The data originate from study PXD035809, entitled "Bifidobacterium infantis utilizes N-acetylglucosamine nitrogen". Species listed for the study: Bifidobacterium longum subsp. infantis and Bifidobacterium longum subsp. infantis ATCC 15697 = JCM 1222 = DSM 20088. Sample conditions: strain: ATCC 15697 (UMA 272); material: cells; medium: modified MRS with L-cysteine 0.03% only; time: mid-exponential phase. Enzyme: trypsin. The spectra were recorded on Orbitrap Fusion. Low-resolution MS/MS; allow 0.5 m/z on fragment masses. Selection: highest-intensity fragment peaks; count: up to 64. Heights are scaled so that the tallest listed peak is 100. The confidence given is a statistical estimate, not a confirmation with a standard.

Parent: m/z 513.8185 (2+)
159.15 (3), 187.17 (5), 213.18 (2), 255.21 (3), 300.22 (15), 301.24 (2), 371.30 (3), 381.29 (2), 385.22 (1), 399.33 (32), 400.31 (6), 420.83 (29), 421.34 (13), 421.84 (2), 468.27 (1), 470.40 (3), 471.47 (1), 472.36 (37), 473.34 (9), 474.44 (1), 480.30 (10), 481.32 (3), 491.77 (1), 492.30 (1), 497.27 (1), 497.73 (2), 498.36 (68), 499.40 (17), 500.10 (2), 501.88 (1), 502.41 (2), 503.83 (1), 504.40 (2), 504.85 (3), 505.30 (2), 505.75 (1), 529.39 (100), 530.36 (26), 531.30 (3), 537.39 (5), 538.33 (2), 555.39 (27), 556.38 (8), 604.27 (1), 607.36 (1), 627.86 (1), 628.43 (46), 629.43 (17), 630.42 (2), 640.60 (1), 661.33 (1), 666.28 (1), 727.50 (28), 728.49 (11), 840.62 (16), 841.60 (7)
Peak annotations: 472.36 y4, 529.39 y5, 628.43 y6, 727.50 y7, 840.62 y8, 420.83 y8^2, 187.17 b2, 300.22 b3, 399.33 b4, 498.36 b5, 555.39 b6, 381.29 b4-H2O, 480.30 b5-H2O, 537.39 b6-H2O, 159.15 a2, 371.30 a4, 504.85 precursor-H2O^2, 400.31 b4 isotope, 473.34 y4 isotope, 481.32 b5-H2O isotope, 499.40 b5 isotope, 530.36 y5 isotope, 538.33 b6-H2O isotope, 556.38 b6 isotope, 629.43 y6 isotope, 728.49 y7 isotope, 841.60 y8 isotope
Proposed peptide: SVIVVGPSLR (secure)
Mass error: -0.9 ppm
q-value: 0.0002
Source protein: DNA-directed RNA polymerase subunit beta' (rpoC, Q8G515)
Location: 429-438
Neutral mass: 1025.622 Da
Residues the ladder does not order: S1-V2, P7-R10